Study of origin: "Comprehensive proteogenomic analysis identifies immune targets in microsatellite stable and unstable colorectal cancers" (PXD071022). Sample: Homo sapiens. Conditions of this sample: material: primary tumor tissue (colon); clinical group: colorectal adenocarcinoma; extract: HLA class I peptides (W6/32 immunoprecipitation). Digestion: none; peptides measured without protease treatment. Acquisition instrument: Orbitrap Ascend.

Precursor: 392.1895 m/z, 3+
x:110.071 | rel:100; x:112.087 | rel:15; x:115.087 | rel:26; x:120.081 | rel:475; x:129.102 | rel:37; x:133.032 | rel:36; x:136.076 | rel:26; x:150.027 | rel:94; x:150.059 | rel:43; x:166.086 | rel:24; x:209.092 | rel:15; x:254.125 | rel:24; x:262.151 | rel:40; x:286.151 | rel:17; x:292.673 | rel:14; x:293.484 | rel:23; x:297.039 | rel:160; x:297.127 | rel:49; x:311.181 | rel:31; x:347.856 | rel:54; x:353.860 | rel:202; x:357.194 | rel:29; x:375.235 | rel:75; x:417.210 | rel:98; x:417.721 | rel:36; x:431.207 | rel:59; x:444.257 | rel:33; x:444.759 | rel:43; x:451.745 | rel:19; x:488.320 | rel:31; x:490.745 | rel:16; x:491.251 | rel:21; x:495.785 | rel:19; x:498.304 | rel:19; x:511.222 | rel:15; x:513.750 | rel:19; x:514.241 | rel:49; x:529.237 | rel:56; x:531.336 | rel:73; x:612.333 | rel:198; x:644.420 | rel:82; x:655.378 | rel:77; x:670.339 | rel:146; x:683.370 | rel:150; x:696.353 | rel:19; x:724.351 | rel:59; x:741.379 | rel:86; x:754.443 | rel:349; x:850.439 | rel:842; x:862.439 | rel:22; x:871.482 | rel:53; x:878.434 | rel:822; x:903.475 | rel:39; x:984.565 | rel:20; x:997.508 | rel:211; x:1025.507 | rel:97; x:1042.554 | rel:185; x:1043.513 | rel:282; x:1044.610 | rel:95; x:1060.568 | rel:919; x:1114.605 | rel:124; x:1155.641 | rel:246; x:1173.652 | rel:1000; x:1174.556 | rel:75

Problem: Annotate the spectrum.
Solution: 110.071: imm. H; 112.087: imm. R-NH3; 120.081: imm. F; 150.059: y1; 254.125: b2-NH3; 297.127: y2; 431.207: b7-NH3^2; 514.241: b4; 670.339: b5; 724.351: b6-NH3; 741.379: b6; 850.439: a7; 878.434: b7; 997.508: a8; 1025.507: b8; 1174.556: prec

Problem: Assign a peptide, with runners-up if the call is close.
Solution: NRQDRAHFM, 0.99

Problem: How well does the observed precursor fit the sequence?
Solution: From the calculated m/z, 392.1893, an error of +0.4 ppm follows.

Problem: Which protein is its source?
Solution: Dual oxidase 2 (DUOX2, Q9NRD8), residues 1534 to 1542.